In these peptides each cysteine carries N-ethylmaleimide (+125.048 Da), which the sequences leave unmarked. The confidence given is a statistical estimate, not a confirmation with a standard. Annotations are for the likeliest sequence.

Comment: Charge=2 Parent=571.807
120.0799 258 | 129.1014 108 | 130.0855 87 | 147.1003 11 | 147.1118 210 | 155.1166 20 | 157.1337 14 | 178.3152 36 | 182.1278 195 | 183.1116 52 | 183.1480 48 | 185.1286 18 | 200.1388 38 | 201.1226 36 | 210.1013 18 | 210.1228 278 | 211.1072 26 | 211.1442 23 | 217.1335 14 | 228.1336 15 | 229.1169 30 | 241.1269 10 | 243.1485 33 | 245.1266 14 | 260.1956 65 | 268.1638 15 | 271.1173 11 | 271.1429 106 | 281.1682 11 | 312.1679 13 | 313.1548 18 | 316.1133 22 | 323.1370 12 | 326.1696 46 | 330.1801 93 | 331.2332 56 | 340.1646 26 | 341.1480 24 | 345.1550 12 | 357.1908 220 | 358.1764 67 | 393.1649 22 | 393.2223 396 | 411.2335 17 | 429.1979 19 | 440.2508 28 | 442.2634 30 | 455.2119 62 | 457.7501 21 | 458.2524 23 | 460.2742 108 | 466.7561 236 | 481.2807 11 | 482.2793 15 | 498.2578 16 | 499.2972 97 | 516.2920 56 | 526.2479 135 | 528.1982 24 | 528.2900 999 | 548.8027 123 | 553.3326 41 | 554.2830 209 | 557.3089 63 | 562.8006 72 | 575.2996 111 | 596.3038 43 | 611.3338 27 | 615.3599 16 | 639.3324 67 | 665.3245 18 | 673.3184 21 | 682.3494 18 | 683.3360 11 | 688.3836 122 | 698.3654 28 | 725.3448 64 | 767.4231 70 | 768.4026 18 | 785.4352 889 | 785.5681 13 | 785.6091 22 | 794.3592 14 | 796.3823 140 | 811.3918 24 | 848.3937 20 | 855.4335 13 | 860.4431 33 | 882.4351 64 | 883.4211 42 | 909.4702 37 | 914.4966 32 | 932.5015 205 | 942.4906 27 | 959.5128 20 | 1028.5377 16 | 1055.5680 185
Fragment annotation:
| m/z | ion |
|---|---|
| 120.0799 | Imm-F |
| 129.1014 | y1-H2O |
| 130.0855 | y1-NH3 |
| 147.1118 | y1 |
| 157.1337 | int AI-CO |
| 183.1116 | a2 |
| 183.1480 | int PI-CO |
| 185.1286 | int AI |
| 201.1226 | int ID-CO |
| 211.1072 | b2 |
| 211.1442 | int PI |
| 217.1335 | int FP-CO |
| 229.1169 | int ID |
| 245.1266 | int FP |
| 260.1956 | y2 |
| 316.1133 | int DEA |
| 326.1696 | int PID |
| 330.1801 | a3 |
| 331.2332 | y3 |
| 340.1646 | b3-H2O |
| 341.1480 | b3-NH3 |
| 358.1764 | b3 |
| 393.2223 | y7 2+ |
| 429.1979 | int IDEA |
| 442.2634 | y4-H2O |
| 455.2119 | int PIDE |
| 457.7501 | y8-H2O 2+ |
| 458.2524 | y8-H2O 2+ iso1 |
| 460.2742 | y4 |
| 466.7561 | y8 2+ |
| 526.2479 | int PIDEA |
| 562.8006 | precursor-H2O 2+ |
| 575.2996 | y5 |
| 639.3324 | int PIDEAI |
| 665.3245 | b6-H2O |
| 683.3360 | b6 |
| 688.3836 | y6 |
| 767.4231 | y7-H2O |
| 768.4026 | y7-NH3 |
| 785.4352 | y7 |
| 794.3592 | b7-H2O |
| 883.4211 | b8 |
| 914.4966 | y8-H2O |
| 932.5015 | y8 |
Candidate sequences:
  N[Ammonia-loss]LFPIDEAIK 0.75
  anything else 0.25
Precursor neutral mass: 1141.599 Da

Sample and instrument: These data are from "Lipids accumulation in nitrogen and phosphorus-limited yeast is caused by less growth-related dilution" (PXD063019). Species listed for the study: Yarrowia lipolytica and Rhodotorula toruloides. Sample conditions: strain: IFO0880; material: cells; method: label-free data-dependent acquisition, Orbitrap Fusion Lumos. Enzyme: trypsin. The experiment used HCD for fragmentation.